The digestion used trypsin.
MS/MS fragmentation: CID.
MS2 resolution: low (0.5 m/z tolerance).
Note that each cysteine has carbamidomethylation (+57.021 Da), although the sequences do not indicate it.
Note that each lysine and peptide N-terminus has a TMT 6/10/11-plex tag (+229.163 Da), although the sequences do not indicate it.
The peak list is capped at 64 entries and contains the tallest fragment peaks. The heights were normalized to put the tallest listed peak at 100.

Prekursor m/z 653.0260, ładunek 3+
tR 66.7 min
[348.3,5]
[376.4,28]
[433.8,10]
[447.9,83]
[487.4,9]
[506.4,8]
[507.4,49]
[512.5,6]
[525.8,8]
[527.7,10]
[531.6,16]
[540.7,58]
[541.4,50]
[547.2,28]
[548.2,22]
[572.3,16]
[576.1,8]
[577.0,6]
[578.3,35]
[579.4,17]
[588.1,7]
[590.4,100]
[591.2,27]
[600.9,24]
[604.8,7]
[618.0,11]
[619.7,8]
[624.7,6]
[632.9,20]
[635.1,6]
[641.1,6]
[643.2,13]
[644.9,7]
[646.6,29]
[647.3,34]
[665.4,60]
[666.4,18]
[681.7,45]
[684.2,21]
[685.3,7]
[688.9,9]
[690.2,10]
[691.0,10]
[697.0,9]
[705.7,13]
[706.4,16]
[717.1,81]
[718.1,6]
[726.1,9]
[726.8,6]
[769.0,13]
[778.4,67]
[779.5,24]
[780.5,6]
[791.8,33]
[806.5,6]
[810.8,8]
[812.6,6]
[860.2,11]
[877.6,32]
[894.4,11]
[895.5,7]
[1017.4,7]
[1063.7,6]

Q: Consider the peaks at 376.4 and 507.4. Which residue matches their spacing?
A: A residue mass of 131.0, that of methionine (M), matches the observed gap of 131.0.

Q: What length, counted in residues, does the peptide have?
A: The peptide is 13 residues long.

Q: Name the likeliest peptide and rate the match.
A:
* SDDLPHWVLSAMK | 99%

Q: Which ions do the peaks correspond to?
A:
590.4 → b8(2+)
447.9 → b6(2+)
717.1 → b11-H2O(2+)
778.4 → y5
665.4 → y4
540.7 → b7(2+)
507.4 → y2
578.3 → y3
791.8 → b12(2+)
877.6 → y6
376.4 → y1
547.2 → b3
779.5 → y5+i
600.9 → y8(2+)
666.4 → y4+i
579.4 → y3+i
894.4 → b6
690.2 → b10(2+)
697.0 → y10-H2O(2+)
726.1 → b11(2+)
895.5 → b6+i
1063.7 → y7

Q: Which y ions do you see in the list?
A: y1, y2, y3, y4, y5, y6, y7 and y8.

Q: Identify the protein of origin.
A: DEP domain-containing protein 1A (DEPDC1, Q5TB30), residues 240 to 252.